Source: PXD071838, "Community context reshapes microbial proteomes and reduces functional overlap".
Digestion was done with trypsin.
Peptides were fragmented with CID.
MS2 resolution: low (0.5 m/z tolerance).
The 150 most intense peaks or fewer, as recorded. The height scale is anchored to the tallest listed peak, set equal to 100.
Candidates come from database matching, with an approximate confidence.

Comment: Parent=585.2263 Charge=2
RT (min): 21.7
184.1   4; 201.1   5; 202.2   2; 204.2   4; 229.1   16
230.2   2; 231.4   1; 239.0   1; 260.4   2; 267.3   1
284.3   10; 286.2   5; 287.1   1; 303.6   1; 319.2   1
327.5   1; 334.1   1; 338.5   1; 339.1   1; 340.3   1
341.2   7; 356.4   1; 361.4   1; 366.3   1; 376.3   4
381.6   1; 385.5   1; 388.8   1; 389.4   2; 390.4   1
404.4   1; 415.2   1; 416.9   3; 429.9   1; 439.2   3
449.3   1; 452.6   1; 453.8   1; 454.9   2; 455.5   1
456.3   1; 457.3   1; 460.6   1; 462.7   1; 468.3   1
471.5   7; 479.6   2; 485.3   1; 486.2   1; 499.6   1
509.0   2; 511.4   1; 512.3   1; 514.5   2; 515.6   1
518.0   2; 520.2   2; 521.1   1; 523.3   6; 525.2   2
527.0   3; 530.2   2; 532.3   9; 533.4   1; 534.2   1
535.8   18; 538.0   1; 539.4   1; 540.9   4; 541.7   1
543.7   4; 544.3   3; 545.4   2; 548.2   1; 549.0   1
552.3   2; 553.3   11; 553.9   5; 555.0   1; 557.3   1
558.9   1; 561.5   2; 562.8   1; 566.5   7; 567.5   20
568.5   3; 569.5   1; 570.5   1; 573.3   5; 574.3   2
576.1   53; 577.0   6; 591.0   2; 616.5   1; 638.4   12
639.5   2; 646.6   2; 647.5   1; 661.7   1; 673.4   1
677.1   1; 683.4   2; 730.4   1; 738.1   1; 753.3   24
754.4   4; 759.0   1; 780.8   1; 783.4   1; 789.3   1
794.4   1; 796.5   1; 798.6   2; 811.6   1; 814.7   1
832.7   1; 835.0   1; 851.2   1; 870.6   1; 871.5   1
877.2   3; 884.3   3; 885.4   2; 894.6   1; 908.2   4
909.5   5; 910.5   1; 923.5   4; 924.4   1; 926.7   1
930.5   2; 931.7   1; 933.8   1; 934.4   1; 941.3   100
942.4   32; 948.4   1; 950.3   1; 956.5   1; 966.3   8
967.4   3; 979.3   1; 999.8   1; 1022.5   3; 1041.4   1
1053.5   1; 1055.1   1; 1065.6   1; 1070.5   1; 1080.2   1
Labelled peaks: 204.2: y2 +GK, 376.3: y4 +GN(+0.98), 523.3: y5 +M(+15.99), 638.4: y6 +D, 753.3: y7 +D, 884.3: y8 +M, 941.3: y9 +G, 535.8: y10++ +E, 229.1: b2 +VE, 286.2: b3 +G, 532.3: b5 +MD, 966.3: b9, 201.1: a2, 576.1: prec-H2O++, 533.4: b5 iso1, 639.5: y6 iso1, 754.4: y7 iso1, 885.4: y8 iso1, 942.4: y9 iso1, 967.4: b9 iso1
Proposed sequence: VEGMDDM(+15.99)GN(+0.98)GK
P(correct): 99%
Precursor mass error: +0.3 ppm
Explained intensity: 57%
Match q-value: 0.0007
Organism: Butyrivibrio fibrisolvens
Order not fixed by the main ion series: G8-N9, G10-K11